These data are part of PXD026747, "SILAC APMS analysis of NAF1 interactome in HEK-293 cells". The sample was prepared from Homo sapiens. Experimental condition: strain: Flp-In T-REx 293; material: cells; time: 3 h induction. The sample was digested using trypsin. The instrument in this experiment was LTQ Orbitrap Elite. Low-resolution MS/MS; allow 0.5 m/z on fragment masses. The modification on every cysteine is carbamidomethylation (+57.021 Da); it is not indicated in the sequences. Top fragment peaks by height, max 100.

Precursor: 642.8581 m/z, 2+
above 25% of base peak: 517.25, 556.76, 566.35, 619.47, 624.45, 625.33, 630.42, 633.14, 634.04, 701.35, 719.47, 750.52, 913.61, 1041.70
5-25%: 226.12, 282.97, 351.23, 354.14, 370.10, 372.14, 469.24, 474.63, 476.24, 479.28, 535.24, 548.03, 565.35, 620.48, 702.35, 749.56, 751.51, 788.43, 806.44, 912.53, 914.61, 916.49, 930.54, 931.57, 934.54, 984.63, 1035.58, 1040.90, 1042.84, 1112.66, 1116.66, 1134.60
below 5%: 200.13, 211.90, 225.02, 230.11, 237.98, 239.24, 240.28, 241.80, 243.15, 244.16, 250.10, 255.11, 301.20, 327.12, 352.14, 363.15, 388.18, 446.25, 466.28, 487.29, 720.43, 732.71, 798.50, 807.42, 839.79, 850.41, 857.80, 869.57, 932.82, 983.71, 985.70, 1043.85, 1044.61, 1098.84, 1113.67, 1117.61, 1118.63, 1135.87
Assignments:
p-18^2: 634.04
y8: 913.61
y7: 750.52
y5: 566.35
b6-18: 517.25
b7-18: 630.42
y11^2: 556.76
b8-18: 701.35
y10: 1041.70
b8: 719.47
y6-18: 619.47
b6: 535.24
b5-18: 354.14
y4: 479.28
y11-18^2: 548.03
y8 iso1: 914.61
b5: 372.14
y3: 351.23
b12: 1134.60
y11: 1112.66
y9: 984.63
b12-18: 1116.66
b9: 806.44
b10: 934.54
b9-18: 788.43
y7 iso1: 751.51
y10 iso1: 1042.84
b11: 1035.58
b8-18 iso1: 702.35
b10-18: 916.49
b3-18: 226.12
b8 iso1: 720.43
y3 iso1: 352.14
b4: 301.20
b9 iso1: 807.42
y2: 250.10
y9 iso1: 985.70
y11 iso1: 1113.67
b3: 244.16
Candidate peptides:
1) ATAGAYIASQTVK(+4) (99%)
Mods: a SILAC label on K13
Chemical formula: C56H89[2H]4N15O19
Monoisotopic mass: 1283.7023 Da
Mass error: -0.5 ppm
Intensity explained: 73%
Bonds covered: 10 of 12
Order not fixed by the main ion series: A1-T2, I7-A8